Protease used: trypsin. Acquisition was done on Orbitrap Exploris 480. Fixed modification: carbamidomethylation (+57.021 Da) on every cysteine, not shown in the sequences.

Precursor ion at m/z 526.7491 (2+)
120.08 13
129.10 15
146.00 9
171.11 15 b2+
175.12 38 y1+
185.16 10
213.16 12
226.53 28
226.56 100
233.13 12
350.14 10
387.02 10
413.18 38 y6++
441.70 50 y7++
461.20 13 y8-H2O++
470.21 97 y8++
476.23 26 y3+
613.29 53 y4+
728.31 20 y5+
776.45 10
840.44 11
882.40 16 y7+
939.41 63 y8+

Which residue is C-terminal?
That is arginine (R).

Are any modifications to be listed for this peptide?
No.

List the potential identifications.
1. IGGPDHWDR	99%

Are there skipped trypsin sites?
No.